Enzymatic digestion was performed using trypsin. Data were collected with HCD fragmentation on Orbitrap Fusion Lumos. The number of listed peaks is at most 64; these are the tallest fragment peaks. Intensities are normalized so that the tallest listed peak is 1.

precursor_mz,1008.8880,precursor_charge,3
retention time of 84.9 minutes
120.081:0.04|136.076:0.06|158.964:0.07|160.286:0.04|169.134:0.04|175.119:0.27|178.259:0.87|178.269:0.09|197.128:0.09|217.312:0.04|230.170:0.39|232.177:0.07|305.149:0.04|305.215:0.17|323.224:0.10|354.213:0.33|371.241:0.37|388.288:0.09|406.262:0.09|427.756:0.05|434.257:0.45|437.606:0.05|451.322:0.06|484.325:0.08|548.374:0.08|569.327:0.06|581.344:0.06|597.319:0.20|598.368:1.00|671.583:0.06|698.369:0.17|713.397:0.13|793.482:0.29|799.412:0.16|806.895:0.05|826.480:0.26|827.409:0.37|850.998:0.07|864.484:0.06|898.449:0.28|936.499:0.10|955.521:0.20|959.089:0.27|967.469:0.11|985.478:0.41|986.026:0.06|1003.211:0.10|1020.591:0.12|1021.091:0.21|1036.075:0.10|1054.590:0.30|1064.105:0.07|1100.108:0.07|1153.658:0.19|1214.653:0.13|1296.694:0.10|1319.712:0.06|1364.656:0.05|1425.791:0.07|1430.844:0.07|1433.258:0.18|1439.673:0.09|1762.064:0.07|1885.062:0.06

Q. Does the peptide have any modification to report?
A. Yes, this peptide has a TMTpro tag on the N-terminus and a TMTpro tag on K11.

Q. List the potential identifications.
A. (+304.21)-EYTEASPLEDK(+304.21)VVELDNIPVR
Confidence: almost certain

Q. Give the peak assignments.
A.
136.076 imm(Y)
169.134 internal PV-CO
175.119 y1+
197.128 internal PV
305.215 cleaved tag
354.213 y3-NH3+
371.241 y3+
406.262 a1+
434.257 b1+
484.325 y4+
569.327 a2+
581.344 y5-NH3+
597.319 b2+
598.368 y5+
698.369 b3+
713.397 y6+
793.482 y11++
799.412 a4+
826.480 y7+
827.409 b4+
850.998 y12++
898.449 b5+
936.499 b11++
955.521 y8+
967.469 b6-H2O+
985.478 b6+
986.026 b12++
1003.211 precursor-NH3+++
1020.591 y15++
1021.091 y15++ isotope
1054.590 y9+
1064.105 y16++
1153.658 y10+

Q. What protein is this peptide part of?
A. Intermembrane lipid transfer protein VPS13A (Vps13a, Q5H8C4), residues 2576 to 2596.

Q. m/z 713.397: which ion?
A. Identity of m/z 713.397: y6+ - the last 6 residues (DNIPVR), charge 1+.

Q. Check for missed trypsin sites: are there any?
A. 1 found, after K11.

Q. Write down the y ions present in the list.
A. y1, y3, y4, y5, y6, y7, y8, y9, y10, y11, y12, y15 and y16.